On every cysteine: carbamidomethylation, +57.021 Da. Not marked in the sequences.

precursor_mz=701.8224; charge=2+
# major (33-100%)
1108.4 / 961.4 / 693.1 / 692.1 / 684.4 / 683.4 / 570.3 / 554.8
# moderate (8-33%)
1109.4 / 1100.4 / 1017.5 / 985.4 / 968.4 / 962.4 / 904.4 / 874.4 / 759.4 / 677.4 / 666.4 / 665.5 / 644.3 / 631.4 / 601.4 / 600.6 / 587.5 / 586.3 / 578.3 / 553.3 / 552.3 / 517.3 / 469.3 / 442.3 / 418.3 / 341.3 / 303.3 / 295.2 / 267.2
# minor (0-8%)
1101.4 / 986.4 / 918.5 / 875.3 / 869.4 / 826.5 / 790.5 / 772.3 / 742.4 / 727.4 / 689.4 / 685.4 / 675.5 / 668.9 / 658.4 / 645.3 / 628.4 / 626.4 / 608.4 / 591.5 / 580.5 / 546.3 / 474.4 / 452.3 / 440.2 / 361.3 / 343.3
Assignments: [(267.2, "a2"), (295.2, "b2"), (303.3, "y2"), (418.3, "y3"), (442.3, "b3"), (517.3, "y4"), (554.8, "y9 2+"), (626.4, "b5-H2O"), (628.4, "y10 2+"), (631.4, "y5"), (644.3, "b5"), (645.3, "b5 M+1"), (693.1, "precursor-H2O 2+"), (742.4, "y6-NH3"), (759.4, "y6"), (772.3, "b6"), (869.4, "b7-NH3"), (874.4, "y7"), (875.3, "y7 M+1"), (961.4, "y8"), (962.4, "y8 M+1"), (968.4, "b8-NH3"), (985.4, "b8"), (986.4, "b8 M+1"), (1100.4, "b9"), (1101.4, "b9 M+1"), (1108.4, "y9"), (1109.4, "y9 M+1")]
Best match: FFFSDQNVDQR
Conf.: very strong, 99%
Modifications: none; Chemical formula: C63H87N17O20; Precursor mass error: -0.8 ppm; Explained intensity: 48%; Bond coverage: 9 of 10; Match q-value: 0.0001; Measured neutral mass: 1401.630 Da

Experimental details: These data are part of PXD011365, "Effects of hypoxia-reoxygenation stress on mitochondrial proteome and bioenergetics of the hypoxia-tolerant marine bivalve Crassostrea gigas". The origin of the sample is Magallana gigas. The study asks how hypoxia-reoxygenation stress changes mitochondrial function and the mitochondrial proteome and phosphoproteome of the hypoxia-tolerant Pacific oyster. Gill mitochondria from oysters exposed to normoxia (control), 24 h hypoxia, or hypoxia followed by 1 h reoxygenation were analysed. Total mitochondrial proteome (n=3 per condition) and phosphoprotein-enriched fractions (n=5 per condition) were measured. Experimental condition: material: gill mitochondria; extract: phosphoprotein-enriched mitochondrial proteins. Digestion enzyme: trypsin. Expect fragment mass errors of up to 0.5 m/z.